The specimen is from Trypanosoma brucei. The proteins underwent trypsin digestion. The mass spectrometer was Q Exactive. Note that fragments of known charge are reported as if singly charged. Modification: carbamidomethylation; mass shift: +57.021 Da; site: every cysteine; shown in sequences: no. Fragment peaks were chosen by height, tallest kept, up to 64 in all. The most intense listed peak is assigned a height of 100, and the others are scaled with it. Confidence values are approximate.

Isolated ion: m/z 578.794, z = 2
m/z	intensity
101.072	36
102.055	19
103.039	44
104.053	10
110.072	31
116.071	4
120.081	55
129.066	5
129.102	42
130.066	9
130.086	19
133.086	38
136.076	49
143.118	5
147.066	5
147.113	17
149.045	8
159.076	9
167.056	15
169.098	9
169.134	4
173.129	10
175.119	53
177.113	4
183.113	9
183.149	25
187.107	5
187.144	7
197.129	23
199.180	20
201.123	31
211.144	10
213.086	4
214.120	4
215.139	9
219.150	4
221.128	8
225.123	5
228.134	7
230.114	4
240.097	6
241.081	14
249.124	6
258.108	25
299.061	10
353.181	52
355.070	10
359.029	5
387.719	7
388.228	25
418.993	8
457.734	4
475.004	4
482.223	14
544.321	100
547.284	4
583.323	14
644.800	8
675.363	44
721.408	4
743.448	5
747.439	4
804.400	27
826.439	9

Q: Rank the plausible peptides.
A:
1. [-17.0265]-QLQEMGVNVR: very high

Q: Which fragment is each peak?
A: 175.119 is y1 | 388.228 is y3 | 544.321 is y5 | 675.363 is y6 | 804.400 is y7 | 225.123 is b2 | 353.181 is b3 | 482.223 is b4 | 457.734 is y8-H2O++ | 197.129 is a2 | 101.072 is Imm-Q | 102.055 is Imm-E | 104.053 is Imm-M

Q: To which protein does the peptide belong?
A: Transmembrane 9 superfamily member (Tb11.02.0960, Q386G4), residues 94 to 103.